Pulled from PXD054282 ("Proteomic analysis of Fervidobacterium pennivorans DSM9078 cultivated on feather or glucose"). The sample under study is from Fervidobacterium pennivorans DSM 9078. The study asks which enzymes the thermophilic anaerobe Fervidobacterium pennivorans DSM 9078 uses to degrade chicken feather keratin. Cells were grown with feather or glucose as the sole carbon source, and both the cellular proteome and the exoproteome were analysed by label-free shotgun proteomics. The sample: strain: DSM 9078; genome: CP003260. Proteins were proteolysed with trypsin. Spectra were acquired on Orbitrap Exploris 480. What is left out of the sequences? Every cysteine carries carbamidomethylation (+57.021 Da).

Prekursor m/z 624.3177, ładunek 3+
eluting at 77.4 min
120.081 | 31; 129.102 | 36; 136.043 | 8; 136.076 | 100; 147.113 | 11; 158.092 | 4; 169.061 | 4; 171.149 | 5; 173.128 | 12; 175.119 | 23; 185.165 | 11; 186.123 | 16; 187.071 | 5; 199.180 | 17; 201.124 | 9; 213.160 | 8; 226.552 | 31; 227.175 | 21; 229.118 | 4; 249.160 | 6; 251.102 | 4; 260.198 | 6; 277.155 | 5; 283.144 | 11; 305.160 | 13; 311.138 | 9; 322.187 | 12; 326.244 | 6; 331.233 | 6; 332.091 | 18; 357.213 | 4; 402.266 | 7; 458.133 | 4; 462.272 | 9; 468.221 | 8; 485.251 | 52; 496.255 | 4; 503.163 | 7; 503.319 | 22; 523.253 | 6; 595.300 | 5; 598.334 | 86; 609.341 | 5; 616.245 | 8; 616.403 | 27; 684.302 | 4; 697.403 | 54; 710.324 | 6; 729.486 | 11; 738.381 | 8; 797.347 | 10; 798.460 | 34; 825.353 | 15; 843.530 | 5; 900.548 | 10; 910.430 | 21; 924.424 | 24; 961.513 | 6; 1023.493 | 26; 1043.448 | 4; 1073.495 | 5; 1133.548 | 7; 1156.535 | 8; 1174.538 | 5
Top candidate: IGKYFEGDYTVIYFR 0.75; else IGKYFEGDYTVLYFR 0.25
Mass alone cannot separate the I and L versions.
Precursor neutral mass: 1869.931 Da
Matched peaks for the leading candidate: Imm-F at 120.081 | Imm-Y at 136.076 | y1-NH3 at 158.092 | internal EG-H2O at 169.061 | internal TV-CO at 173.128 | y1 at 175.119 | internal VI-CO at 185.165 | internal GK at 186.123 | internal EG at 187.071 | internal TV at 201.124 | internal VI at 213.160 | internal IY-CO at 249.160 | internal IY at 277.155 | internal YF-CO at 283.144 | y2-NH3 at 305.160 | internal YF at 311.138 | y2 at 322.187 | b4 at 462.272 | y3-NH3 at 468.221 | y3 at 485.251 | internal GKYF at 496.255 | y4 at 598.334 | b5 at 609.341 | y5 at 697.403 | b6 at 738.381 | b8 at 910.430 | y7 at 961.513 | b9 at 1073.495 | b10-H2O at 1156.535 | b10 at 1174.538